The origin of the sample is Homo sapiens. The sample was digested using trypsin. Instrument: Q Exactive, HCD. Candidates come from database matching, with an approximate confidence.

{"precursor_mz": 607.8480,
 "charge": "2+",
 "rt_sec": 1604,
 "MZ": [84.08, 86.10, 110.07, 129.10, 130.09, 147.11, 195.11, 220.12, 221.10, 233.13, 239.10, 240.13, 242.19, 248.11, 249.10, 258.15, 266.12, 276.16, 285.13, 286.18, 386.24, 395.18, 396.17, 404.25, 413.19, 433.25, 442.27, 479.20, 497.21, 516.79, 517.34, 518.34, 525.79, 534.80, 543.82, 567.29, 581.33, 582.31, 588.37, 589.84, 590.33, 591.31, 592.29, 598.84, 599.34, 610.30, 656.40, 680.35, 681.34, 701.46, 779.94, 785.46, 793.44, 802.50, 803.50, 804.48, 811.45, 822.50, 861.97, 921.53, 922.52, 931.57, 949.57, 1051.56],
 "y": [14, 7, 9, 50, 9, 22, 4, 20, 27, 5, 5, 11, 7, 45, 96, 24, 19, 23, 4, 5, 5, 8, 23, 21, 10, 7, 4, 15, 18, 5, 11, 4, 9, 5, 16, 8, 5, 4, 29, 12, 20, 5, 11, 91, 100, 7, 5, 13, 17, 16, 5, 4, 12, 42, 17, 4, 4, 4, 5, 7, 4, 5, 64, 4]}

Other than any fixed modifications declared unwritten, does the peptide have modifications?
No, nothing to report.

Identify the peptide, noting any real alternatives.
QHFTIALKEK
Confidence: very strong

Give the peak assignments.
y1 147.11
y2 276.16
y3 404.25
y5 588.37
y6 701.46
y7 802.50
y8 949.57
y9 2+ 543.82
b2 266.12
b3 413.19
b7 811.45
y1-H2O 129.10
y1-NH3 130.09
y2-H2O 258.15
y3-H2O 386.24
y5-NH3 2+ 286.18
y8-H2O 931.57
b2-H2O 248.11
b2-NH3 249.10
b3-H2O 395.18
b3-NH3 396.17
b4-NH3 497.21
b5-NH3 610.30
b6-H2O 680.35
b6-NH3 681.34
b7-H2O 793.44
b8-H2O 921.53
b8-NH3 922.52
b9-NH3 1051.56
b9-H2O 2+ 525.79
prec-H2O 2+ 598.84
prec-NH3 2+ 599.34
LK internal 242.19
HF internal 285.13
FTIA internal 433.25
ALKE internal 442.27
imm. K-NH3 84.08
imm. L/I 86.10
imm. H 110.07

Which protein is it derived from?
E3 ubiquitin-protein ligase RNF31 (RNF31, Q96EP0), residues 728 to 737.

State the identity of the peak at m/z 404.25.
m/z 404.25, ion y3, the last 3 residues (KEK), charge 1+.